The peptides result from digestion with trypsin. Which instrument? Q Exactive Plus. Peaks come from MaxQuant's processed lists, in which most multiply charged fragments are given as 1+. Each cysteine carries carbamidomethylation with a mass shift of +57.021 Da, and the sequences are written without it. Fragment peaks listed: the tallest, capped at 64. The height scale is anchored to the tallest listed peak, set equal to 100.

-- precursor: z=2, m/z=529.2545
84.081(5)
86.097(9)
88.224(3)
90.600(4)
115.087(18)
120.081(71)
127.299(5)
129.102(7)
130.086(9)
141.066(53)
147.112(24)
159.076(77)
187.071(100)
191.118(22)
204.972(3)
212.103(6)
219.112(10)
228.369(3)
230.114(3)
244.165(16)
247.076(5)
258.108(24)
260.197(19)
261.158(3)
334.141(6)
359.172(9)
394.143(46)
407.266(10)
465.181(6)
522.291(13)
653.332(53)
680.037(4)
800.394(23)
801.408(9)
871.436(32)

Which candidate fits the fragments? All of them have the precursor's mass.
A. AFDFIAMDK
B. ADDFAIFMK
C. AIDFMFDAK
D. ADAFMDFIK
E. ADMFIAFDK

The answer is D, ADAFMDFIK. The matched b and y ions number 3 for A, 3 for B, 1 for C, 9 for D and 4 for E.

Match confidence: confident, 99%
Explained peaks: 147.11 is y1, 260.20 is y2, 407.27 is y3, 522.29 is y4, 653.33 is y5, 800.39 is y6, 871.44 is y7, 187.07 is b2, 258.11 is b3, 129.10 is y1-H2O, 130.09 is y1-NH3, 159.08 is a2, 230.11 is a3, 191.12 is internal-AF-CO, 219.11 is internal-AF, 247.08 is internal-MD, 261.16 is internal-FI, 334.14 is internal-DAF, 394.14 is internal-FMD, 465.18 is internal-DAFM, 84.08 is immonium K-NH3, 86.10 is immonium L/I, 120.08 is immonium F